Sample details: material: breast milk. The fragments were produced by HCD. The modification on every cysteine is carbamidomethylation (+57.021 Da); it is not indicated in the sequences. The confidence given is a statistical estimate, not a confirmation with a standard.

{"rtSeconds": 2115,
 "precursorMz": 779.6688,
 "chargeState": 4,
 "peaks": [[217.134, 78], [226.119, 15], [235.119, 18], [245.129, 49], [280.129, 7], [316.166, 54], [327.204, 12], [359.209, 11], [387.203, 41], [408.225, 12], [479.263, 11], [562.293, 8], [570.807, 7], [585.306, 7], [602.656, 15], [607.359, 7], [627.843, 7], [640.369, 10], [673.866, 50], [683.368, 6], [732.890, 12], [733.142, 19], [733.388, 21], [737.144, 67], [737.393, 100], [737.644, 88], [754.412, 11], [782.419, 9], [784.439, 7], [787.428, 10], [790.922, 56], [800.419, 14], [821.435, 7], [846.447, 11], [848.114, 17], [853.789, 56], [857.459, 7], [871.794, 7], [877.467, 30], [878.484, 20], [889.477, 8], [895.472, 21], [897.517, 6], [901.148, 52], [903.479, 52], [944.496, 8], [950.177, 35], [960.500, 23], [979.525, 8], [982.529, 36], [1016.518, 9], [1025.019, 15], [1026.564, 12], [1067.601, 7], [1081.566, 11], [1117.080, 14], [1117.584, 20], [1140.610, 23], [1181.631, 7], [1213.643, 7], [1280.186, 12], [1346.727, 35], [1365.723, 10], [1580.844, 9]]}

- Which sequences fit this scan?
  - GIPFAAPTKALENPQPHPGWQGTLKAKNF (very high, 99%)

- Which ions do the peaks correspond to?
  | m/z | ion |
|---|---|
| 217.134 | internal PF-CO |
| 226.119 | internal PQ |
| 235.119 | internal PH |
| 245.129 | internal PF |
| 280.129 | y2 |
| 316.166 | internal PFA |
| 327.204 | internal PTK |
| 387.203 | internal PFAA |
| 408.225 | y3 |
| 479.263 | y4 |
| 585.306 | internal PFAAPT |
| 602.656 | y16+++ |
| 607.359 | y5 |
| 640.369 | internal PTKALE |
| 673.866 | y12++ |
| 733.388 | y13-H2O++ |
| 737.144 | y27++++ |
| 737.393 | b8-H2O |
| 790.922 | y14++ |
| 821.435 | y22+++ |
| 846.447 | y15-NH3++ |
| 853.789 | y23+++ |
| 877.467 | y24+++ |
| 901.148 | y25+++ |
| 903.479 | y16++ |
| 950.177 | y26+++ |
| 960.500 | y17++ |
| 982.529 | y27+++ |
| 1016.518 | y18-NH3++ |
| 1025.019 | y18++ |
| 1081.566 | y19++ |
| 1117.080 | y20++ |
| 1117.584 | y20++ M+1 |
| 1280.186 | y23++ |
| 1346.727 | y12 |
| 1580.844 | y14 |